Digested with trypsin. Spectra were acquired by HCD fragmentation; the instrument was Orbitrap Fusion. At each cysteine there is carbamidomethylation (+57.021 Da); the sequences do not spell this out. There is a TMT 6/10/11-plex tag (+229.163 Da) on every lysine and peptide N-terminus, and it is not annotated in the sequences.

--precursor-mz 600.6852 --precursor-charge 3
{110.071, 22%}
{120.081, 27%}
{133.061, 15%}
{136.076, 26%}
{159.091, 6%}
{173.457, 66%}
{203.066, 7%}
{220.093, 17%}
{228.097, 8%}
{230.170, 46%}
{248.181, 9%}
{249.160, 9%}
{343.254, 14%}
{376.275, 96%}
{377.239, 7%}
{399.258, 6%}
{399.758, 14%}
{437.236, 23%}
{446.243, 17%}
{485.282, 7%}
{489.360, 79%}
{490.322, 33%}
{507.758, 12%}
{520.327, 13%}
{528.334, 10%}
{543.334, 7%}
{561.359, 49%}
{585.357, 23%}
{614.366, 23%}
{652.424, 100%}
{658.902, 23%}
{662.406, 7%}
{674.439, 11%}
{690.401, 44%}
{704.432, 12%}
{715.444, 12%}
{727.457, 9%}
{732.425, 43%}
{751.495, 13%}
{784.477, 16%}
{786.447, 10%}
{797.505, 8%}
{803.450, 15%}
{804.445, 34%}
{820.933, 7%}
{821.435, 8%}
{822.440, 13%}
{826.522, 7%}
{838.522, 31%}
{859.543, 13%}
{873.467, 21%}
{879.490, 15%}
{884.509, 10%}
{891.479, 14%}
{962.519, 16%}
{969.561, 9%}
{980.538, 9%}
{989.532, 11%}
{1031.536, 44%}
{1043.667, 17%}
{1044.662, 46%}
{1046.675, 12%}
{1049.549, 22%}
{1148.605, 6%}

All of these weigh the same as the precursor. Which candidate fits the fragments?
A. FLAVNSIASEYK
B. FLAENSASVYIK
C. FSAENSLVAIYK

Answer: B (FLAENSASVYIK). b and y ions that find a matching peak: 4 for A, 14 for B and 4 for C.

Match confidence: confident
Interpreted peaks:
y3 652.424
y1 376.275
y2 489.360
b3 561.359
whole tag 230.170
b4 690.401
b8-H2O 1031.536
b5 804.445
b2 490.322
y5 838.522
imm(F) 120.081
imm(Y) 136.076
b8 1049.549
b6-H2O 873.467
b7 962.519
b6 891.479
y4 751.495
b1 377.239
a4 662.406
b9 1148.605